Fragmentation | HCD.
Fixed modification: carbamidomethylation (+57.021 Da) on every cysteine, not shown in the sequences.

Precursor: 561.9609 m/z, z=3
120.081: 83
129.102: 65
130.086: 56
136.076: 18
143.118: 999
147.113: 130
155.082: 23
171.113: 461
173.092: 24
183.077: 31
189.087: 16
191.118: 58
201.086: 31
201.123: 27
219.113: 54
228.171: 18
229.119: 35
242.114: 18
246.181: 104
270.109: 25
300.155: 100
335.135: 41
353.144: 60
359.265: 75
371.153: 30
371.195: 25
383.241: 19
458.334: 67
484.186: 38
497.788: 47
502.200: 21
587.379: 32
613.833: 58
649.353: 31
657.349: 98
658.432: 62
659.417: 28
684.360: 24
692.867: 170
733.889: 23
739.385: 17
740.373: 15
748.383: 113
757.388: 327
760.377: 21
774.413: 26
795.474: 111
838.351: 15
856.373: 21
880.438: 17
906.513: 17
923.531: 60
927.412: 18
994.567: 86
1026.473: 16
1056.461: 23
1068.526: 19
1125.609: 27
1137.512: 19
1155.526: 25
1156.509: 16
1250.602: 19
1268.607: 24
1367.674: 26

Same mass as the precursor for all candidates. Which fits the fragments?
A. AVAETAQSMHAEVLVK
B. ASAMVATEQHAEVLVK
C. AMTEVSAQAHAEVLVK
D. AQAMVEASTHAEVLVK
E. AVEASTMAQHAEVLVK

Result: E, AVEASTMAQHAEVLVK. Matching the b and y ions to the spectrum gives 11 for A, 8 for B, 9 for C, 7 for D and 18 for E.

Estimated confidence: 99%
Fragment annotation:
y1 147.113
y2 246.181
y3 359.265
y4 458.334
y5 587.379
y7 795.474
y8 923.531
y9 994.567
y9²⁺ 497.788
y10 1125.609
y11²⁺ 613.833
y12²⁺ 657.349
y13²⁺ 692.867
y14²⁺ 757.388
b2 171.113
b3 300.155
b4 371.195
b10 1026.473
y1-H2O 129.102
y1-NH3 130.086
y2-H2O 228.171
y8-NH3 906.513
y13-NH3²⁺ 684.360
y14-H2O²⁺ 748.383
b15-H2O²⁺ 760.377
a2 143.118
int(EA-CO) 173.092
int(EA-H2O) 183.077
int(ST) 189.087
int(EA) 201.086
int(VE-CO) 201.123
int(VE) 229.119